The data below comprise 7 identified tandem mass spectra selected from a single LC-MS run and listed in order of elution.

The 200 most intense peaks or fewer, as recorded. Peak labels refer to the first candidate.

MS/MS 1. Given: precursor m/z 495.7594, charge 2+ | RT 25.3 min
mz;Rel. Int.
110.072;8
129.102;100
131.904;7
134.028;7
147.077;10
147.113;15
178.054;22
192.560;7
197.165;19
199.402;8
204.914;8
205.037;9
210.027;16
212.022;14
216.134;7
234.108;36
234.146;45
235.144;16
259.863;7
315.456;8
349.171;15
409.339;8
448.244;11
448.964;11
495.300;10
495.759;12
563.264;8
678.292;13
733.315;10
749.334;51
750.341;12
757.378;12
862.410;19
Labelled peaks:
147.113 → y1
234.146 → y2
349.171 → y3
448.244 → y4
563.264 → y5
678.292 → y6
749.334 → y7
862.410 → y8
757.378 → b7
129.102 → y1-18
216.134 → y2-18
495.759 → parent^2
750.341 → y7+i
Rank 1: KIADDVDSK [0.99]
PTMs: none
Chemical formula: C41H71N11O17
Monoisotopic mass: 989.5029 Da
Precursor neutral mass: 989.504 Da

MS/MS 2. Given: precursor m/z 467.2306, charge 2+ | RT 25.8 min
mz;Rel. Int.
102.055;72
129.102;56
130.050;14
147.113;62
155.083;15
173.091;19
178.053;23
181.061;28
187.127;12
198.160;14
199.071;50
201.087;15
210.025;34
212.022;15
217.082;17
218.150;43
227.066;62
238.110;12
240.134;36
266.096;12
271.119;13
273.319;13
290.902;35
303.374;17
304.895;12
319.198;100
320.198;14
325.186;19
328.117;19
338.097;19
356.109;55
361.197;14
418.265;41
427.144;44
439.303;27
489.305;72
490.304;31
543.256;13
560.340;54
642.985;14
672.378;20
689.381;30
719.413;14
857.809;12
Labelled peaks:
147.113 → y1
218.150 → y2
319.198 → y3
418.265 → y4
489.305 → y5
560.340 → y6
689.381 → y7
129.102 → y1-18
227.066 → b2-18
356.109 → b3-18
427.144 → b4-18
102.055 → a1
217.082 → a2
155.083 → TA-18 internal
173.091 → TA internal
201.087 → EA internal
490.304 → y5+i
Rank 1: EDEAAVTAK [0.99]
PTMs: none
Chemical formula: C38H64N10O17
Monoisotopic mass: 932.4451 Da
Precursor neutral mass: 932.447 Da

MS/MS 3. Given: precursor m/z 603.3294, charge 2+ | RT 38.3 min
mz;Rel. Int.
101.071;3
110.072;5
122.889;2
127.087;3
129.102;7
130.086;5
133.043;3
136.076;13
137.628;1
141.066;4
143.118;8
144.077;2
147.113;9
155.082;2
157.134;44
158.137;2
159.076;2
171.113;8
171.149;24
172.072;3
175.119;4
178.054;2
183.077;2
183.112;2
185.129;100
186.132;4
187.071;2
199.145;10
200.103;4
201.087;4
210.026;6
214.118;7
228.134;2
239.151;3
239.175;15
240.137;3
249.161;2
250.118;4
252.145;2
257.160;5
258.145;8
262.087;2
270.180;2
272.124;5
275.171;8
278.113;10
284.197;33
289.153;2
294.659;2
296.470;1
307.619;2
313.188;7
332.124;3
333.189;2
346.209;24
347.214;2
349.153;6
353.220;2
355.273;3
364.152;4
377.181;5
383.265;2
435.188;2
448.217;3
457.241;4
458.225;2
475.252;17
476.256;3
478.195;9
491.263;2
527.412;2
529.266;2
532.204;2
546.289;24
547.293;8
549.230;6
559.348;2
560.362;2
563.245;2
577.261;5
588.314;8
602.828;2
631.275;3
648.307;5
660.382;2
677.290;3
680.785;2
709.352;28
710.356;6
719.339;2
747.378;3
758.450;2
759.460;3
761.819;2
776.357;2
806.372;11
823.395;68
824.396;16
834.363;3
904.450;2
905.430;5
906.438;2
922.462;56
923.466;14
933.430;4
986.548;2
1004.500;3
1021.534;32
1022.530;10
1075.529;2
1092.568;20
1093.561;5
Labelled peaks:
147.113 → y1
275.171 → y2
346.209 → y3
475.252 → y4
546.289 → y5
709.352 → y6
823.395 → y7
922.462 → y8
1021.534 → y9
1092.568 → y10
185.129 → b2
284.197 → b3
383.265 → b4
129.102 → y1-18
130.086 → y1-17
257.160 → y2-18
258.145 → y2-17
457.241 → y4-18
458.225 → y4-17
529.266 → y5-17
806.372 → y7-17
904.450 → y8-18
905.430 → y8-17
1004.500 → y9-17
157.134 → a2
355.273 → a4
143.118 → AV-28 internal
171.113 → AV internal
171.149 → VV-28 internal
183.077 → AE-18 internal
199.145 → VV internal
200.103 → AQ internal
201.087 → AE internal
214.118 → VN internal
250.118 → NY-28 internal
270.180 → AVV internal
272.124 → AEA internal
278.113 → NY internal
313.188 → VVN internal
349.153 → NYA internal
364.152 → YAE internal
377.181 → VNY internal
435.188 → YAEA internal
448.217 → VNYA internal
478.195 → NYAE internal
101.071 → Imm-Q
136.076 → Imm-Y
158.137 → a2+i
186.132 → b2+i
347.214 → y3+i
476.256 → y4+i
547.293 → y5+i
710.356 → y6+i
824.396 → y7+i
906.438 → y8-17+i
923.466 → y8+i
1022.530 → y9+i
1093.561 → y10+i
Rank 1: IAVVNYAEAQK [0.99]
PTMs: none
Chemical formula: C54H88N14O17
Monoisotopic mass: 1204.6452 Da
Precursor neutral mass: 1204.644 Da

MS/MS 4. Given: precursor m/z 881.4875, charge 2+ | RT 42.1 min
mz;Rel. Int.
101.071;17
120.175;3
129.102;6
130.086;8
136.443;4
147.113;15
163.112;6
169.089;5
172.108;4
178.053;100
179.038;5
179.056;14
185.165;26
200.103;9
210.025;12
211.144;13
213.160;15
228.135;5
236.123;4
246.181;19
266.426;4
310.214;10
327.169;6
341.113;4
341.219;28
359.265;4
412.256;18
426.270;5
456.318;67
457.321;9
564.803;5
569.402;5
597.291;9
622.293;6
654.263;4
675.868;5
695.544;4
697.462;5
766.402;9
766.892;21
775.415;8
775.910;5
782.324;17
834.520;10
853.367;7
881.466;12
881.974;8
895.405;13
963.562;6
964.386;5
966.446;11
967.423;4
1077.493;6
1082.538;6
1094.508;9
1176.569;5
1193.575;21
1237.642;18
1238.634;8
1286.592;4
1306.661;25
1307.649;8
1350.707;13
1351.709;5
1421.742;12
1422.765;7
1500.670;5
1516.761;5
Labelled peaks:
147.113 → y1
246.181 → y2
359.265 → y3
456.318 → y4
569.402 → y5
697.462 → y6
834.520 → y7
963.562 → y8
1237.642 → y10
675.868 → y11^2
775.415 → y13^2
213.160 → b2
341.219 → b3
412.256 → b4
1193.575 → b10
597.291 → b10^2
1306.661 → b11
129.102 → y1-18
130.086 → y1-17
766.402 → y13-18^2
766.892 → y13-17^2
185.165 → a2
172.108 → QA-28 internal
200.103 → QA internal
211.144 → IP internal
228.135 → VQ internal
310.214 → PLV internal
101.071 → Imm-Q
457.321 → y4+i
Rank 1: LVQALC(+57.02)NEHQIPLVK [0.99]
PTMs: carbamidomethylation on C6
Chemical formula: C78H132N22O22S
Monoisotopic mass: 1760.9607 Da
Precursor neutral mass: 1760.960 Da

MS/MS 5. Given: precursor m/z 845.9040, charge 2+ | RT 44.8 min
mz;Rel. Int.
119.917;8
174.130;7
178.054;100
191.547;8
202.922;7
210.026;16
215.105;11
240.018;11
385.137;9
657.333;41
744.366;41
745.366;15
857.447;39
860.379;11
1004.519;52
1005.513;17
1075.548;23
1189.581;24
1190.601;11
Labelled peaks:
657.333 → y6
744.366 → y7
857.447 → y8
1004.519 → y9
1075.548 → y10
1189.581 → y11
215.105 → b2
745.366 → y7+i
1005.513 → y9+i
Rank 1: VDESANAFLSPANAER [0.90]
PTMs: none
Chemical formula: C71H111N21O27
Monoisotopic mass: 1689.7958 Da
Precursor neutral mass: 1689.793 Da

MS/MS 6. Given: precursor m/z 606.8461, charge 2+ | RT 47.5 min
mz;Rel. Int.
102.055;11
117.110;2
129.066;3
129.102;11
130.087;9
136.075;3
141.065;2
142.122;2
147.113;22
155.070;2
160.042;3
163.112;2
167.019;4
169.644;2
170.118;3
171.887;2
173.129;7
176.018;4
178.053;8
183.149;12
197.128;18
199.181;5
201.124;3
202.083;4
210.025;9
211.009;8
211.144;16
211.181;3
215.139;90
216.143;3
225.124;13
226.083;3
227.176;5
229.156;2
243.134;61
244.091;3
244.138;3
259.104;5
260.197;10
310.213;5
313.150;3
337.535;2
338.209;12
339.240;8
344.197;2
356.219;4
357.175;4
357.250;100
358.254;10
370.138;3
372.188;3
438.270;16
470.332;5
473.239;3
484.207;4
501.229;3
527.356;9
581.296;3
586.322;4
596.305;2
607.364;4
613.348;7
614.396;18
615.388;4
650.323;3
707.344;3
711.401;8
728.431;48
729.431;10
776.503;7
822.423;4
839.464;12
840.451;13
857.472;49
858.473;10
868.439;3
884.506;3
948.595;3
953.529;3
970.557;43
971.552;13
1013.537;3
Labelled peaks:
147.113 → y1
260.197 → y2
357.250 → y3
470.332 → y4
527.356 → y5
728.431 → y7
857.472 → y8
970.557 → y9
243.134 → b2
356.219 → b3
129.102 → y1-18
130.087 → y1-17
339.240 → y3-18
711.401 → y7-17
839.464 → y8-18
840.451 → y8-17
953.529 → y9-17
225.124 → b2-18
338.209 → b3-18
581.296 → b5-18
102.055 → a1
215.139 → a2
183.149 → LP-28 internal
199.181 → LL-28 internal
202.083 → NS internal
211.144 → LP internal
226.083 → EN-18 internal
227.176 → LL internal
244.091 → EN internal
259.104 → NSG internal
357.175 → LEN internal
372.188 → NSGL internal
216.143 → a2+i
244.138 → b2+i
358.254 → y3+i
729.431 → y7+i
858.473 → y8+i
Rank 1: ELLENSGLPLK [0.99]
PTMs: none
Chemical formula: C54H93N13O18
Monoisotopic mass: 1211.6762 Da
Precursor neutral mass: 1211.678 Da

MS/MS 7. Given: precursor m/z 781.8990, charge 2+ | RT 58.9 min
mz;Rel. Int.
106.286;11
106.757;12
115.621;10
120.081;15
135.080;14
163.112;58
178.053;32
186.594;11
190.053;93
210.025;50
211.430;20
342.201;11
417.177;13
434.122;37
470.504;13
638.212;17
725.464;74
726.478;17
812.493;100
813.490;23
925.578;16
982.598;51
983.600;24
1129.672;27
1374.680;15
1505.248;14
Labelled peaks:
725.464 → y7
812.493 → y8
925.578 → y9
982.598 → y10
1129.672 → y11
190.053 → b1
434.122 → b3
638.212 → b5
120.081 → Imm-F
813.490 → y8+i
983.600 → y10+i
Rank 1: (+42.01)-M(+15.99)EDFGLSPGVVVVR [0.90]
PTMs: acetylation on the N-terminus and oxidation on M1
Chemical formula: C69H111N17O22S
Monoisotopic mass: 1561.7810 Da
Precursor neutral mass: 1561.783 Da

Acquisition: Digested with trypsin. Measured on Q Exactive (HCD).